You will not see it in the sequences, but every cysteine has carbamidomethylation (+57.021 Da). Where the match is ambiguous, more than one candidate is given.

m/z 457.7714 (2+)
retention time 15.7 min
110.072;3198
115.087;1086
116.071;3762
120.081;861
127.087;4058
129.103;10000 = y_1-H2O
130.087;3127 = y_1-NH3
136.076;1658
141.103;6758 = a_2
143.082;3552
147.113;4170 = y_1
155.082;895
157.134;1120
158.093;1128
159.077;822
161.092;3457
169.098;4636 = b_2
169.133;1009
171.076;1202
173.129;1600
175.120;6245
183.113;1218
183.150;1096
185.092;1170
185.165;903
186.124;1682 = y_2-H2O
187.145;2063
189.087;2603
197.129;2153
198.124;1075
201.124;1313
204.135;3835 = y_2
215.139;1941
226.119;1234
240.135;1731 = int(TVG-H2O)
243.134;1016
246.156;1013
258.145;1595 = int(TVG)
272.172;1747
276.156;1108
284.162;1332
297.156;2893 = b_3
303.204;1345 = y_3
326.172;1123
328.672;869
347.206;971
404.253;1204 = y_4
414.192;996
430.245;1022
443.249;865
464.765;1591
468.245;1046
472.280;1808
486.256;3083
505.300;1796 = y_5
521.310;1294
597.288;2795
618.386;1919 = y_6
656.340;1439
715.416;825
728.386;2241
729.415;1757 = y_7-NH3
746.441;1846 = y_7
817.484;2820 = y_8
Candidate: PAQLTTVGK
Match confidence: almost certain
Modifications: none
Elemental formula: C40H71N11O13
Precursor error: +5.4 ppm
Bond coverage: 8 of 8
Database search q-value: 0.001
Protein match: Adenylosuccinate lyase (ADSL, P30566)
Location: 162-170
Cleavage: one end was not made by the enzyme

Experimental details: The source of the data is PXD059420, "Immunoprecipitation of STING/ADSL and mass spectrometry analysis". The sample was prepared from Homo sapiens. The sample: strain: BT-549; material: cells; genotype: Flag-STING expression; treatment: anti-Flag immunoprecipitation. Cleaved with trypsin. The peptide ions were fragmented by HCD; the mass spectrometer was LTQ Orbitrap Elite.